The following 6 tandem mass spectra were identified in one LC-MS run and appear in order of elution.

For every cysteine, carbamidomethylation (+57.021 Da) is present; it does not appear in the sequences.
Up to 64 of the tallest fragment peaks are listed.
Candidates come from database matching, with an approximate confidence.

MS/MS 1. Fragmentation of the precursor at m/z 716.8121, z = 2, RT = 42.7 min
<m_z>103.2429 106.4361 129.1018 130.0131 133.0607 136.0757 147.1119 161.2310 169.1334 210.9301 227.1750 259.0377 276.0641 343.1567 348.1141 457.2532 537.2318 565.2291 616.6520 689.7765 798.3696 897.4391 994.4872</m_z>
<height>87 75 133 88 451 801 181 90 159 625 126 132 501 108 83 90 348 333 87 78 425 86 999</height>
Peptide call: DCYPVSGQTYSR (highly likely)
Assigned peaks: 798.3696 = y7+ | 897.4391 = y8+ +V | 994.4872 = y9+ +P | 276.0641 = b2+ +DC | 136.0757 = immonium Y

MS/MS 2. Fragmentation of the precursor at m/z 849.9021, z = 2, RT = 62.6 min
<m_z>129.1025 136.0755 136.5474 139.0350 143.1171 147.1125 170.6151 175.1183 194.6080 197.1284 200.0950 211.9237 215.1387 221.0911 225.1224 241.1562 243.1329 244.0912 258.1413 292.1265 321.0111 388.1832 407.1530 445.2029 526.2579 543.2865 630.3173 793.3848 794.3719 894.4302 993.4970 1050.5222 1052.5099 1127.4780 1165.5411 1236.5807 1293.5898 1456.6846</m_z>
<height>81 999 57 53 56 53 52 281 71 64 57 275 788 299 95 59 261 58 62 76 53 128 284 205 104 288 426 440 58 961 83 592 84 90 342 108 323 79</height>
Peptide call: EIYGADGVTYSPAAER (almost certain)
Assigned peaks: 175.1183 = y1+ +R | 543.2865 = y5+ | 630.3173 = y6+ +S | 793.3848 = y7+ +Y | 894.4302 = y8+ +T | 993.4970 = y9+ +V | 1050.5222 = y10+ +G | 1165.5411 = y11+ +D | 1236.5807 = y12+ +A | 1293.5898 = y13+ +G | 243.1329 = b2+ +EI | 526.2579 = y5-NH3+ | 225.1224 = b2-H2O+ | 388.1832 = b3-H2O+ | 445.2029 = b4-H2O+ | 215.1387 = a2+ | 221.0911 = internal-YG | 244.0912 = internal-GAD | 258.1413 = internal-GVT | 292.1265 = internal-YGA | 407.1530 = internal-YGAD | 136.0755 = immonium Y

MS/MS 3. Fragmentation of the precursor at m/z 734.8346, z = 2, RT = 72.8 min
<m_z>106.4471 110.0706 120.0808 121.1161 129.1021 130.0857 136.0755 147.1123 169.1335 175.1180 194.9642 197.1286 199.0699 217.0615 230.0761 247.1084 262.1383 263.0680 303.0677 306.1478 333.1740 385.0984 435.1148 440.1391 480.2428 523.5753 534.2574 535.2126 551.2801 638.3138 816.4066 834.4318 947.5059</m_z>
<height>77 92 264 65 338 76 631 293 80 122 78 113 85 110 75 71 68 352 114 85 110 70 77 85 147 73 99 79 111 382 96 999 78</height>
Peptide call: M[+15.9949]DGDSLPVSAFADK (almost certain)
Assigned peaks: 147.1123 = y1+ +K | 262.1383 = y2+ +D | 333.1740 = y3+ +A | 480.2428 = y4+ +F | 551.2801 = y5+ +A | 638.3138 = y6+ +S | 834.4318 = y8+ +PV | 947.5059 = y9+ +L | 263.0680 = b2+ +M[+15.9949]D | 435.1148 = b4+ +GD | 129.1021 = y1-H2O+ | 130.0857 = y1-NH3+ | 534.2574 = y5-NH3+ | 199.0699 = b2-CH4SO+ | 169.1335 = internal-PV-CO | 197.1286 = internal-PV | 120.0808 = immonium F

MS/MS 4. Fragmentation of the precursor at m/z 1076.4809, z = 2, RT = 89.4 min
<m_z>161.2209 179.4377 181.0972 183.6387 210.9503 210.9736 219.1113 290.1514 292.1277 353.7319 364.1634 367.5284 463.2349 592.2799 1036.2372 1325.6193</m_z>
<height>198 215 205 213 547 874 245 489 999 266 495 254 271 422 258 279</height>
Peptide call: YQYADSVVAGDDYIEVCGK (highly likely)
Assigned peaks: 364.1634 = y3+ +CGK | 463.2349 = y4+ +V | 592.2799 = y5+ +E | 1325.6193 = y12+ | 292.1277 = b2+ +YQ

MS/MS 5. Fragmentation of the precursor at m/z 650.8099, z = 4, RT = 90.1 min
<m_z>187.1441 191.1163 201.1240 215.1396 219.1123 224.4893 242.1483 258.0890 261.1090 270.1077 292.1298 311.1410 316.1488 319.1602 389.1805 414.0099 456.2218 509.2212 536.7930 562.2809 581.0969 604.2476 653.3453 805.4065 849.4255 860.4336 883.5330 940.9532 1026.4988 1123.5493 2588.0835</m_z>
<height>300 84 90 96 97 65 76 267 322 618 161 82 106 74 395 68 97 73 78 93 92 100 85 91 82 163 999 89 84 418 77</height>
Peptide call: GAYFANPCFAQIHPTCIPVHGDK (highly likely)
Assigned peaks: 319.1602 = y3+ +GDK | 456.2218 = y4+ +H | 1026.4988 = y9+ | 1123.5493 = y10+ +P | 562.2809 = y10++ | 860.4336 = y15++ | 292.1298 = b3+ +GAY

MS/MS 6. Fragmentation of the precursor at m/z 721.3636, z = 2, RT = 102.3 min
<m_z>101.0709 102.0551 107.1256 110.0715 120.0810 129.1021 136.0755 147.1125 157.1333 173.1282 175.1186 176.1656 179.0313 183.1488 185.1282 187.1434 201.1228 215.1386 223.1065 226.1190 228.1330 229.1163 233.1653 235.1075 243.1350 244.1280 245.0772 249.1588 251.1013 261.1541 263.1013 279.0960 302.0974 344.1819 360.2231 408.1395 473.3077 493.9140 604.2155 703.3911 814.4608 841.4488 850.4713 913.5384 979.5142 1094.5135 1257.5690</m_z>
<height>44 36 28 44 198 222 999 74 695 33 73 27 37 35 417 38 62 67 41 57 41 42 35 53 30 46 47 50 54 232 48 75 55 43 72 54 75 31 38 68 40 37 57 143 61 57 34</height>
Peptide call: ALYDEFTELVNK (almost certain)
Assigned peaks: 147.1125 = y1+ +K | 261.1541 = y2+ +N | 360.2231 = y3+ +V | 473.3077 = y4+ +L | 703.3911 = y6+ +TE | 850.4713 = y7+ +F | 979.5142 = y8+ +E | 185.1282 = b2+ +AL | 129.1021 = y1-H2O+ | 244.1280 = y2-NH3+ | 157.1333 = a2+ | 215.1386 = internal-EL-CO | 243.1350 = internal-EL | 245.0772 = internal-DE | 251.1013 = internal-YD-CO | 279.0960 = internal-YD | 344.1819 = internal-TEL | 408.1395 = internal-YDE | 102.0551 = immonium E | 120.0810 = immonium F | 136.0755 = immonium Y

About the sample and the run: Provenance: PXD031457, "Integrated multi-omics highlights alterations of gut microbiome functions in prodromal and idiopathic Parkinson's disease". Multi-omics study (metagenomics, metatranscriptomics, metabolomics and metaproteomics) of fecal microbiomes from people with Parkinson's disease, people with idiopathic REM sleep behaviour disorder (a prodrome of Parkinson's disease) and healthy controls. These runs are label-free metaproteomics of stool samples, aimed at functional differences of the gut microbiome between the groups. Recorded for this sample: organism: human gut metagenome; material: feces. Enzyme: trypsin. Instrument = Q Exactive HF.